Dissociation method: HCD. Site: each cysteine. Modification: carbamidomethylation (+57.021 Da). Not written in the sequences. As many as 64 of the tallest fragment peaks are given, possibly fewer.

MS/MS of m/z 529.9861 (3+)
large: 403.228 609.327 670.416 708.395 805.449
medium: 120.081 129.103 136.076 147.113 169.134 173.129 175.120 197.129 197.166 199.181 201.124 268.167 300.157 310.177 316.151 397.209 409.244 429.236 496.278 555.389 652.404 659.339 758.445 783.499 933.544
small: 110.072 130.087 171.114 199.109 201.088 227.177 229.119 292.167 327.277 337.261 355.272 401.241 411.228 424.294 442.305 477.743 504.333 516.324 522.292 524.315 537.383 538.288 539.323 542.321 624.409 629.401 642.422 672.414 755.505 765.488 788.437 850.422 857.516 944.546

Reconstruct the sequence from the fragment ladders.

With m/z 529.9861 and charge 3+, the precursor has a neutral mass of 1586.936 Da.

y ladder, read from the C-terminal end, beginning with water plus a proton (19.018):
y1 147.113: +128.095 = K
y2 310.177: +163.064 = Y
y3 409.244: +99.067 = V
y4 538.288: +129.044 = E
y5 609.327: +71.039 = A
y6 708.395: +99.068 = V
y7 805.449: +97.054 = P
The whole peptide (MH+) lies 782.49 above the last y ion, matching an unresolved gap

b ions in order from the N-terminus, measured from a proton (1.007):
b 355.272: +354.265 = an unresolved gap
b 442.305: +87.033 = S
b 555.389: +113.084 = L/I
b 670.416: +115.027 = D
b 783.499: +113.083 = L/I

Reading, N- to C-terminus: <gap 354.265>SLDLPVAEVYK (unresolved stretches are given as masses). I and L are not distinguished.

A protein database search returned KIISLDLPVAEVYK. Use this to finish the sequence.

- KII: calculated 354.263, observed 354.265
Peptide mass: 1586.928 Da (calculated).

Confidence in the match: very high, 99%
Explained peaks:
670.416: b_6
805.449: y_7
403.228: y_7++
609.327: y_5
708.395: y_6
783.499: b_7
169.134: b_3-H2O++
316.151: int. SLD
397.209: int. PVAE
129.103: y_1-H2O
201.124: int. IS
429.236: int. ISLD
496.278: int. PVAEV
310.177: y_2
199.181: int. II-CO
300.157: int. VAE
136.076: imm. Y
197.129: int. PV
409.244: y_3
173.129: int. IS-CO
555.389: b_5
147.113: y_1
268.167: int. PVA
659.339: int. PVAEVY
652.404: b_6-H2O
355.272: b_3
201.088: int. AE
442.305: b_4
229.119: int. LD
424.294: b_4-H2O
130.087: y_1-NH3
755.505: a_7
538.288: y_4
642.422: a_6
227.177: int. II
524.315: parent-NH3+++
292.167: y_2-H2O
765.488: b_7-H2O
171.114: int. VA
327.277: a_3
337.261: b_3-H2O
537.383: b_5-H2O